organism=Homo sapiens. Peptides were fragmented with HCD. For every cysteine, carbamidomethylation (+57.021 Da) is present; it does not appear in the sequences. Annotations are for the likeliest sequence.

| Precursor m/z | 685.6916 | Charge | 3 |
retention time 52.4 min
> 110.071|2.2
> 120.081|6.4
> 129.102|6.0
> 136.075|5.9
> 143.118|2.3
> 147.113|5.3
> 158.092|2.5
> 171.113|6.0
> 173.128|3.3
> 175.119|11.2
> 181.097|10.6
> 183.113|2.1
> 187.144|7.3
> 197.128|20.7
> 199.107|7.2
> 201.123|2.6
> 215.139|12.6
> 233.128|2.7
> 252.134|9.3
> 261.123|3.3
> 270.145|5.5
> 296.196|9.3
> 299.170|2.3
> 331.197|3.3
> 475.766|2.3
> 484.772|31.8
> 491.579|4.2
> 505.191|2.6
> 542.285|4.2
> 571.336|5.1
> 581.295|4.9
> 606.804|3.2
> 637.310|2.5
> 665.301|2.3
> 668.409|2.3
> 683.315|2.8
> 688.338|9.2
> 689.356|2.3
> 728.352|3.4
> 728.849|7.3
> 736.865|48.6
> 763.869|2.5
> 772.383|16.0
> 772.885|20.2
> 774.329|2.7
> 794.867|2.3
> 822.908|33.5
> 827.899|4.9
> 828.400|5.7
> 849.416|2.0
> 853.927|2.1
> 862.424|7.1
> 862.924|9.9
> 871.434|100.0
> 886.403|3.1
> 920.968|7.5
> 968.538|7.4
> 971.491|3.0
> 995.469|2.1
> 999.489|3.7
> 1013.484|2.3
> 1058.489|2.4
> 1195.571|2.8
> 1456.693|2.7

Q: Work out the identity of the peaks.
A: 871.434 is y17^2 | 736.865 is y14^2 | 822.908 is y16^2 | 484.772 is y10^2 | 197.128 is b2-H2O | 772.885 is y15^2 M+1 | 772.383 is y15^2 | 215.139 is b2 | 175.119 is y1 | 181.097 is internal-PT-H2O | 862.924 is y17-NH3^2 | 296.196 is b3-H2O | 252.134 is internal-PTA-H2O | 688.338 is y13^2 | 920.968 is y18^2 | 968.538 is y10 | 187.144 is a2 | 199.107 is internal-PT | 862.424 is y17-H2O^2 | 171.113 is internal-GL | 136.075 is imm Y | 270.145 is internal-PTA | 581.295 is y17^3 | 542.285 is y11^2 | 728.352 is y14-NH3^2 | 173.128 is internal-TV-CO | 261.123 is internal-PY | 606.804 is y12^2 | 971.491 is y19^2 | 1195.571 is y12-NH3 | 233.128 is internal-PY-CO | 505.191 is internal-PYED | 201.123 is internal-TV | 763.869 is y15-NH3^2 | 158.092 is y1-NH3 | 143.118 is internal-GL-CO | 183.113 is internal-TV-H2O

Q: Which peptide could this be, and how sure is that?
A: {"LTVPTAPYEDQRPAGGGGLR": "firm, 99%"}